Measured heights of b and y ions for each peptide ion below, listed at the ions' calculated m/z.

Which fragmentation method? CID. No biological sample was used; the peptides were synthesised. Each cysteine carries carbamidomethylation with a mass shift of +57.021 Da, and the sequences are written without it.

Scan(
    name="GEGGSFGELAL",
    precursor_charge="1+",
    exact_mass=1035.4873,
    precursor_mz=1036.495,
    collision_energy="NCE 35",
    ions=[(905.4000, 100, "b10"), (834.3629, 50, "b9"), (850.4305, 12, "y9"), (721.2787, 11, "b8"), (649.3555, 10, "y6"), (535.2147, 4, "b6"), (736.3876, 3, "y7"), (502.2871, 3, "y5"), (592.2361, 2, "b7"), (388.1463, 2, "b5"), (793.4091, 1, "y8"), (301.1143, 1, "b4"), (316.2231, 1, "y3"), (979.4731, 1, "y10")]
)

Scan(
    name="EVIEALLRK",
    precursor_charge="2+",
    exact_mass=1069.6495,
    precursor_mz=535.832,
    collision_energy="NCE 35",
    ions=[(421.7766, 100, "y7^2"), (729.4617, 74, "y6"), (600.4191, 74, "y5"), (842.5458, 46, "y7"), (529.3820, 35, "y4"), (416.2980, 28, "y3"), (229.1183, 26, "b2"), (471.2449, 26, "b4"), (471.3108, 26, "y8^2"), (924.5513, 24, "b8"), (303.2139, 16, "y2"), (365.2345, 7, "y6^2"), (342.2024, 7, "b3"), (655.3661, 6, "b6"), (462.7793, 4, "b8^2"), (542.2820, 3, "b5"), (768.4502, 3, "b7"), (300.7132, 3, "y5^2"), (941.6143, 1, "y8"), (265.1947, 1, "y4^2")]
)

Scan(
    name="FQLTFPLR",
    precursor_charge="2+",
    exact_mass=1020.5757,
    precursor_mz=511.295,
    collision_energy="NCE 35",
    ions=[(746.4559, 100, "y6"), (276.1343, 57, "b2"), (633.3719, 49, "y5"), (389.2183, 22, "b3"), (532.3242, 21, "y4"), (385.2558, 16, "y3"), (490.2660, 10, "b4"), (637.3344, 5, "b5"), (437.7609, 5, "y7^2"), (874.5145, 2, "y7"), (175.1190, 2, "y1"), (847.4713, 1, "b7"), (288.2030, 1, "y2"), (734.3872, 1, "b6"), (317.1896, 1, "y5^2"), (266.6657, 1, "y4^2")]
)